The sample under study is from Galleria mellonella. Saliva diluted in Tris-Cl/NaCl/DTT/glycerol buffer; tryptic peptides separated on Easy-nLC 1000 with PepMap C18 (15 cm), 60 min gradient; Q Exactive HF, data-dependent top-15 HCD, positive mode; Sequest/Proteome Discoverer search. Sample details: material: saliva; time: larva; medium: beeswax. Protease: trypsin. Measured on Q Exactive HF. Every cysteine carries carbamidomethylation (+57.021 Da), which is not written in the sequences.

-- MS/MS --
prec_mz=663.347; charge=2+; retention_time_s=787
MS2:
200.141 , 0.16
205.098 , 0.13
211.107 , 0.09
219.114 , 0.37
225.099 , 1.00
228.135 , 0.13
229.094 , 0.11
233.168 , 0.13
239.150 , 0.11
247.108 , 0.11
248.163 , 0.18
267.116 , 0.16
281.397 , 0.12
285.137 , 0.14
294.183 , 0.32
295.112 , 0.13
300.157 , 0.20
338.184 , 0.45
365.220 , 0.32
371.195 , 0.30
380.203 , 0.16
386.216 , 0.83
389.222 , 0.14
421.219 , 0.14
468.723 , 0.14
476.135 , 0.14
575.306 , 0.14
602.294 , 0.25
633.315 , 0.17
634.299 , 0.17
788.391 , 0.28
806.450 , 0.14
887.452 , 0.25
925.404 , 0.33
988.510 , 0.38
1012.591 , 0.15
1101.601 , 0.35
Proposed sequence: SHLTVSVTDPNR
Probability correct: 99%
Modified residues: none | Calculated monoisotopic mass: 1324.6735 Da | Explained intensity: 45% | Backbone bonds with an ion: 6 of 11 | Organism: Galleria mellonella | Order not shown by the fragments: S1-H2, S6-V7, T8-D9, P10-R12
Ions assigned: y(3) 386.216, y(5) 602.294, y(7) 788.391, y(8) 887.452, y(9) 988.510, y(10) 1101.601, b(2) 225.099, b(3) 338.184, b(4)-H2O 421.219